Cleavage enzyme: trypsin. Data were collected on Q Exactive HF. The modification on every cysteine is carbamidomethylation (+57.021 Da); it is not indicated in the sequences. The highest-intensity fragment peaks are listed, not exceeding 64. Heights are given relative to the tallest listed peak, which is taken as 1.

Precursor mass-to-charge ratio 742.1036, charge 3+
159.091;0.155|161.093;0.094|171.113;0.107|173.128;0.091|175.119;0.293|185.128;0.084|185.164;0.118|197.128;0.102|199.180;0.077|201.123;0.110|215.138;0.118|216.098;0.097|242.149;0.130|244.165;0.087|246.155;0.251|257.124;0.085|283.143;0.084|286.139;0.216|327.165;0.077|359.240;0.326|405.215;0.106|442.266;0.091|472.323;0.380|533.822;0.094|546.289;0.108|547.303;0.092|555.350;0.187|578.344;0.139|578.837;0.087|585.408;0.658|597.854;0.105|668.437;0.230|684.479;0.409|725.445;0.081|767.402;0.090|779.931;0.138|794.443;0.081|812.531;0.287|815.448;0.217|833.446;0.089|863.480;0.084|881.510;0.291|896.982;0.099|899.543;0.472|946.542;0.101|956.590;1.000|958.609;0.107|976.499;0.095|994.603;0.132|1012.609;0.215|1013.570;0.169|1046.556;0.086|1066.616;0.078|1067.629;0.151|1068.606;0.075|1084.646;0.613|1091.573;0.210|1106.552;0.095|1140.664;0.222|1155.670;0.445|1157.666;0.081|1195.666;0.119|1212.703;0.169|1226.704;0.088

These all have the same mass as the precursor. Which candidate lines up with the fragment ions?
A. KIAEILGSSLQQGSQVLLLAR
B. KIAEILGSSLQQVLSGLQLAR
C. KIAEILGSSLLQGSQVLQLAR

Answer A: KIAEILGSSLQQGSQVLLLAR. Matched fragment ions of the b and y series: 15 for A, 12 for B and 9 for C.

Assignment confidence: 0.99
Ion assignments:
mz,ion
171.113,internal LG
173.128,internal SL-CO
175.119,y1
185.128,internal IA
201.123,internal SL
216.098,internal SQ
242.149,internal LQ
246.155,y2
257.124,internal QQ
359.240,y3
442.266,b4
472.323,y4
533.822,y10-H2O++
555.350,b5
585.408,y5
597.854,y11-H2O++
668.437,b6
684.479,y6
812.531,y7
881.510,b9-H2O
956.590,y9
994.603,b10-H2O
1012.609,b10
1067.629,y10-NH3
1084.646,y10
1140.664,b11
1195.666,y11-NH3
1212.703,y11